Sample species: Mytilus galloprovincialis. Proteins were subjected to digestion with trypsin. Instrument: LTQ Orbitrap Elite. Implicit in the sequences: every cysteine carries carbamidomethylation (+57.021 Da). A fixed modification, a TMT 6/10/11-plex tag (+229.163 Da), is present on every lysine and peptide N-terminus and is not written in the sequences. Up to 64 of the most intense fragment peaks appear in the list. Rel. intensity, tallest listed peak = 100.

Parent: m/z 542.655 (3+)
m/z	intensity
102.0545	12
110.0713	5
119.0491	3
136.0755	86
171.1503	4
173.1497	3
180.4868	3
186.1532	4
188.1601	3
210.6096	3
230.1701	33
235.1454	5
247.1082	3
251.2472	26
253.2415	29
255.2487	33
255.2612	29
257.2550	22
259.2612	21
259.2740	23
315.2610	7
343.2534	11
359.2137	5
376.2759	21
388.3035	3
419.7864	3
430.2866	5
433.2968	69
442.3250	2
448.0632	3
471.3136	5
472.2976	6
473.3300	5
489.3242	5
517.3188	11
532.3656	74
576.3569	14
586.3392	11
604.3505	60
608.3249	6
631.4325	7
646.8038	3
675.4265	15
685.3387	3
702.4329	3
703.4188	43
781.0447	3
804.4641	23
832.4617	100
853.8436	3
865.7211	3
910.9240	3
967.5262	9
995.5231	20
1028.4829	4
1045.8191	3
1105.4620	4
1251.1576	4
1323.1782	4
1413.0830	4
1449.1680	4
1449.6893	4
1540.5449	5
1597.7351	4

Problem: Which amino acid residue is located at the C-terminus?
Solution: Lysine, written K.

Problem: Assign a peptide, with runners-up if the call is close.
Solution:
1. LSSSVEYVVGK (near certain)

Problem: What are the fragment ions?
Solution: 102.05 [imm. E], 136.08 [imm. Y], 230.17 [whole tag], 315.26 [a1], 343.25 [b1], 376.28 [y1], 430.29 [b2], 433.30 [y2], 489.32 [a3], 517.32 [b3], 532.37 [y3], 576.36 [a4], 586.34 [b4-18], 604.35 [b4], 631.43 [y4], 675.43 [a5], 703.42 [b5], 804.46 [a6], 832.46 [b6], 967.53 [a7], 995.52 [b7]

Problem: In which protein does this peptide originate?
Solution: Vitellinogen open beta-sheet domain-containing protein (MGAL_10B011716, A0A8B6HL13), residues 375 to 385; it is shared, with other genes numbering 2.

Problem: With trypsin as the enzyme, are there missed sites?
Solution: The peptide contains none.

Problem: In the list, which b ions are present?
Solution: b1, b2, b3, b4, b5, b6 and b7.